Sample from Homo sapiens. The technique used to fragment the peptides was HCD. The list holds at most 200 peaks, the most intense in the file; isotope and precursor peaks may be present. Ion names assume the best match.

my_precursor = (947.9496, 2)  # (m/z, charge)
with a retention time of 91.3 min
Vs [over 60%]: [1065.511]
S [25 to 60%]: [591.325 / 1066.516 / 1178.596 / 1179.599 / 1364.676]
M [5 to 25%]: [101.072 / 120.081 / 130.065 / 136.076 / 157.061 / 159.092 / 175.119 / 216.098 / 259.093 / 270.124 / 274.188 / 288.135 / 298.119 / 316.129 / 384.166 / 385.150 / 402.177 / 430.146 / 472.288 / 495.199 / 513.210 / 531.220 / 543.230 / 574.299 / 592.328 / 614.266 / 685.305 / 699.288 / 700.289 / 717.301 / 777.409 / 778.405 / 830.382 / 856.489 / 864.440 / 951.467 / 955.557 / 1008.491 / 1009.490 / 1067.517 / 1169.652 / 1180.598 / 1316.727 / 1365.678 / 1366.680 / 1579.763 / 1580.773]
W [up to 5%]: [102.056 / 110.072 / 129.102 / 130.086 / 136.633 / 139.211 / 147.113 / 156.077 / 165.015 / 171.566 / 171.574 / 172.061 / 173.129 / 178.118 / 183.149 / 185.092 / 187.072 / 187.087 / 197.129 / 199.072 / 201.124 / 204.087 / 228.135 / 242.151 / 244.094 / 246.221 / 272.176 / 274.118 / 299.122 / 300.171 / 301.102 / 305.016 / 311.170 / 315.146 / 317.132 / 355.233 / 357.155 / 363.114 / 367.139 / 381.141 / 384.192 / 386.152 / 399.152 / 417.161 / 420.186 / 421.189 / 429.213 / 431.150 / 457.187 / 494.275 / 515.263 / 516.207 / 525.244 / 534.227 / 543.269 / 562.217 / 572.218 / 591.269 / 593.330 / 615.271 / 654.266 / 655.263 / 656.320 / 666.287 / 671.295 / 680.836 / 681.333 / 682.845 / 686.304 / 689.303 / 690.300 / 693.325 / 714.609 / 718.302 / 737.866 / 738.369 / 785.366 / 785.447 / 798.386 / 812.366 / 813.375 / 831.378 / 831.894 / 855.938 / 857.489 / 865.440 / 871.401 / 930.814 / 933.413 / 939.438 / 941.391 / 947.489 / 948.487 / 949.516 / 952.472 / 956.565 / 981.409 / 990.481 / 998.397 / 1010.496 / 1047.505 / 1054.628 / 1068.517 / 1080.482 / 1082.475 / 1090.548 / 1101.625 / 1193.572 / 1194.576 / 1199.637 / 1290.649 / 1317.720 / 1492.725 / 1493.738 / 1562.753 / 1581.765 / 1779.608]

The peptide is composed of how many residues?
Length: 16 residues.

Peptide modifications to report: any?
No, there is none to report.

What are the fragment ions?
175.119 y1 +R, 274.188 y2 +V, 494.275 y4 +GY, 591.325 y5 +P, 777.409 y6 +W, 864.440 y7 +S, 951.467 y8 +S, 1008.491 y9 +G, 1065.511 y10 +G, 1178.596 y11 +L, 1364.676 y12 +W, 682.845 y12^2+, 1492.725 y13 +Q, 1579.763 y14 +S, 316.129 b2 +EW, 531.220 b4 +SQ, 717.301 b5 +W, 830.382 b6 +L, 574.299 y5-17, 990.481 y9-18, 1047.505 y10-18, 737.866 y13-18^2+, 1562.753 y14-17, 298.119 b2-18, 385.150 b3-18, 513.210 b4-18, 699.288 b5-18, 812.366 b6-18, 102.056 a1, 288.135 a2, 689.303 a5, 939.438 precursor-17^2+, 216.098 int(SQ), 228.135 int(LGG), 272.176 int(WL-28), 274.118 int(WS), 300.171 int(WL), 315.146 int(QW), 384.166 int(WSQ-18), 402.177 int(WSQ), 515.263 int(SQWL), 101.072 Q immonium, 136.076 Y immonium, 159.092 W immonium, 299.122 b2-18 isotope, 317.132 b2 isotope, 386.152 b3-18 isotope, 592.328 y5 isotope, 593.330 y5 2nd isotope, 690.300 a5 isotope, 700.289 b5-18 isotope, 718.302 b5 isotope, 738.369 y13-18^2+ isotope, 813.375 b6-18 isotope, 831.378 b6 isotope, 865.440 y7 isotope, 952.472 y8 isotope, 1009.490 y9 isotope, 1010.496 y9 2nd isotope, 1066.516 y10 isotope, 1067.517 y10 2nd isotope, 1068.517 y10 3rd isotope, 1179.599 y11 isotope, 1180.598 y11 2nd isotope, 1365.678 y12 isotope, 1366.680 y12 2nd isotope, 1493.738 y13 isotope, 1580.773 y14 isotope, 1581.765 y14 2nd isotope

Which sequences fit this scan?
EWSQWLGGSSWPGYVR (high)

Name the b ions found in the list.
b2, b4, b5 and b6.

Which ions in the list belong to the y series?
y1, y2, y4, y5, y6, y7, y8, y9, y10, y11, y12, y13 and y14.

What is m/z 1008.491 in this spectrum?
Peak at m/z 1008.491, assigned y9: the last 9 residues (GSSWPGYVR), charge 1+.